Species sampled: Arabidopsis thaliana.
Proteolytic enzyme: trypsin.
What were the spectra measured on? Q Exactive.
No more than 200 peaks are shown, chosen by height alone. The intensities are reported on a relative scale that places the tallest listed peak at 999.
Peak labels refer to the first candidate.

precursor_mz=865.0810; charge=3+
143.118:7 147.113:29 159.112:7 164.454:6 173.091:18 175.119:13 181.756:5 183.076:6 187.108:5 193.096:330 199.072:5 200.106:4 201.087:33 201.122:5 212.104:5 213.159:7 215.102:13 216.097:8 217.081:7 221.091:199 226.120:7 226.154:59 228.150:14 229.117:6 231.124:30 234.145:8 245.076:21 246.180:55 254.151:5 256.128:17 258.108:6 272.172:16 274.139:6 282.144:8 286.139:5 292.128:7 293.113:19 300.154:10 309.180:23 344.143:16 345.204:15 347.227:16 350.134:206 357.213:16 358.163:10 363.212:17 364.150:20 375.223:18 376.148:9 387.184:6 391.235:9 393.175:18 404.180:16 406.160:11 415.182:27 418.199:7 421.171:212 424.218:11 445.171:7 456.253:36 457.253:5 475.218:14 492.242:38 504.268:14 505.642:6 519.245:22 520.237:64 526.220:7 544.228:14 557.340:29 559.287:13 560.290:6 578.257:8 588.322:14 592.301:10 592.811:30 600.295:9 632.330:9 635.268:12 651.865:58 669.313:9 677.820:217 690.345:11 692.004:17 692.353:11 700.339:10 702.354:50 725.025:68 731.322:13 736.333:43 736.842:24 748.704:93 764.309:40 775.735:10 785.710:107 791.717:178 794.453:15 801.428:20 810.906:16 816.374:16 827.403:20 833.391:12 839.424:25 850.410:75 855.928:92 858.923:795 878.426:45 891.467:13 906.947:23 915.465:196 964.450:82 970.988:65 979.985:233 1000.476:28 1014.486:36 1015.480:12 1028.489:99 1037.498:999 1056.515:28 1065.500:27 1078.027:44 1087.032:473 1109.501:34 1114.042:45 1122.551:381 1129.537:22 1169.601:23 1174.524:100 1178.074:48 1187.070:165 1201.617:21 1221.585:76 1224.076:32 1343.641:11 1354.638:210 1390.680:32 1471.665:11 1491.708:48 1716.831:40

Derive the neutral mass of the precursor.
Result 2592.221 Da; calc: (m/z − 1.00728) × 3.

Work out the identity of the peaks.
147.113 = y1, 173.091 = internal-EA-CO, 183.076 = internal-EA-H2O, 187.108 = internal-VD-CO, 193.096 = a2, 201.087 = internal-EA, 201.122 = internal-EV-CO, 215.102 = internal-VD, 217.081 = internal-DE-CO, 221.091 = b2, 226.120 = internal-PQ, 226.154 = internal-PK, 229.117 = internal-EV, 245.076 = internal-DE, 246.180 = y2, 282.144 = internal-EAV-H2O, 286.139 = internal-AVD, 293.113 = internal-YE, 300.154 = internal-EAV, 344.143 = internal-VDE, 350.134 = b3, 357.213 = y3-H2O, 363.212 = internal-PKH, 364.150 = internal-YEA, 375.223 = y3, 393.175 = a4, 415.182 = internal-EAVD, 421.171 = b4, 445.171 = internal-WEE, 492.242 = a5, 504.268 = y4, 520.237 = b5, 588.322 = internal-PKHPQ, 635.268 = b6, 669.313 = y11-NH3²⁺, 677.820 = y11²⁺, 690.345 = y5, 748.704 = y19³⁺, 764.309 = b7, 791.717 = y20³⁺, 850.410 = y14-NH3²⁺, 858.923 = y14²⁺, 878.426 = y7, 906.947 = y15-NH3²⁺, 915.465 = y15²⁺, 970.988 = y16-H2O²⁺, 979.985 = y16²⁺, 1028.489 = y17-H2O²⁺, 1037.498 = y17²⁺, 1078.027 = y18-H2O²⁺, 1087.032 = y18²⁺, 1114.042 = y19-NH3²⁺, 1122.551 = y19²⁺, 1129.537 = y9, 1174.524 = b20²⁺, 1178.074 = y20-H2O²⁺, 1187.070 = y20²⁺, 1221.585 = b11-H2O, 1224.076 = b21²⁺, 1354.638 = y11, 1491.708 = y12, 1716.831 = y14

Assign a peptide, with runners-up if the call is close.
- GYEAVDEIPKHPQNHSTWEEVK: 99%